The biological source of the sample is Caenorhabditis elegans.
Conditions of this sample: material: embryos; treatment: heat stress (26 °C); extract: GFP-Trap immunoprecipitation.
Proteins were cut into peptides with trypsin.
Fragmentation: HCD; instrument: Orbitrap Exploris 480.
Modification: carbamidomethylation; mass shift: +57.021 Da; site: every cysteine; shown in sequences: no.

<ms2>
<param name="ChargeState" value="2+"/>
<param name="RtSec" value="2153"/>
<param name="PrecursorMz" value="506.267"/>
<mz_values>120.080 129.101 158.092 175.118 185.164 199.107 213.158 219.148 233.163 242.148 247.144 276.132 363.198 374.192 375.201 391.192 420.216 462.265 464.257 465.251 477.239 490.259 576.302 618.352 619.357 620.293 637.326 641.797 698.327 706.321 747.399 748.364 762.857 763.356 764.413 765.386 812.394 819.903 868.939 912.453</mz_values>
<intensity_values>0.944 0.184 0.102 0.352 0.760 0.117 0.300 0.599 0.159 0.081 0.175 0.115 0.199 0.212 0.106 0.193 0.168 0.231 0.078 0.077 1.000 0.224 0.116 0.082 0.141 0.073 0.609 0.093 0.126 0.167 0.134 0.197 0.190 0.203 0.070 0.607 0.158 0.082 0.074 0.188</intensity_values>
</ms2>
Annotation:
y1 +R: 175.118
y3 +SE: 391.192
y4 +V: 490.259
y5 +F: 637.326
y6 +Q: 765.386
y7 +F: 912.453
b2 +VF: 247.144
b3 +Q: 375.201
y1-NH3: 158.092
y6-NH3: 748.364
y6-H2O²⁺: 374.192
a2: 219.148
int. FQ: 276.132
F immonium: 120.080
Possible identities:
* VFQFVSER [0.99]
Modifications: none
Elemental formula: C47H70N12O13
Explained intensity: 48%
Cleavages seen: 6 of 7
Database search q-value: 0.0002
Taxon: Caenorhabditis elegans
Precursor neutral mass: 1010.519 Da
Stretches of unproven order: S6-E7